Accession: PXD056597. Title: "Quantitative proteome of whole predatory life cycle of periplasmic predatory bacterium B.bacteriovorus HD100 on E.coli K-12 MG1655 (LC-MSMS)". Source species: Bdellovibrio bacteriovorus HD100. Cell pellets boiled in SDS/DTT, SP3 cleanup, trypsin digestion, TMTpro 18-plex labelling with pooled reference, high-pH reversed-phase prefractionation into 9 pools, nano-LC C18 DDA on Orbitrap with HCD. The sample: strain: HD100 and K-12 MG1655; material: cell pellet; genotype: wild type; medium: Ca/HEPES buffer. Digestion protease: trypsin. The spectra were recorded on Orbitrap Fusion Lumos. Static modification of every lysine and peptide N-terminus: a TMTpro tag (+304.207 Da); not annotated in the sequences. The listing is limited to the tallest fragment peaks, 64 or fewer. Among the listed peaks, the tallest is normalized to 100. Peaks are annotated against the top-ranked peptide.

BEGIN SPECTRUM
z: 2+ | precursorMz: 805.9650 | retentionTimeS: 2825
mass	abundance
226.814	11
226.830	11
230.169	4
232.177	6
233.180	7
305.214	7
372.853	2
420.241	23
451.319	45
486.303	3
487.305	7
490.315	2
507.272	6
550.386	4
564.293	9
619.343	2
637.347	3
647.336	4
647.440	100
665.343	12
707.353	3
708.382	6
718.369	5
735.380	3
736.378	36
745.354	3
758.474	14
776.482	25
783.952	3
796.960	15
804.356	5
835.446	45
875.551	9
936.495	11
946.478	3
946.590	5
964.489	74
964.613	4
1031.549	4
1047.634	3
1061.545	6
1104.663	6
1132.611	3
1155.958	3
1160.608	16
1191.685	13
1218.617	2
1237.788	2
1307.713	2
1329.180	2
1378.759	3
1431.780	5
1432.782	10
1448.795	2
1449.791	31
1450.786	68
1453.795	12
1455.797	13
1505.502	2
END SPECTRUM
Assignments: 305.21: cleaved tag, 420.24: b1, 451.32: y1, 507.27: b2, 550.39: y2, 564.29: b3, 637.35: a4, 647.34: b4-H2O, 647.44: y3, 665.34: b4, 708.38: a5, 718.37: b5-H2O, 736.38: b5, 758.47: y4-H2O, 776.48: y4, 796.96: prec-H2O(2+), 835.45: b6, 875.55: y5, 936.50: a7, 946.48: b7-H2O, 946.59: y6, 964.49: b7, 1047.63: y7, 1061.55: b8, 1104.66: y8, 1132.61: a9, 1160.61: b9, 1191.69: y9
Candidate sequences: {"DSGTAVEPVK": 0.99}
Elemental formula: C58[13C]14H121N13[15N]4O23
Theoretical neutral mass: 1609.9172 Da
Precursor mass error: -1.1 ppm
Share of listed intensity explained: 68%
Measured neutral mass: 1609.915 Da
Order taken from the database: none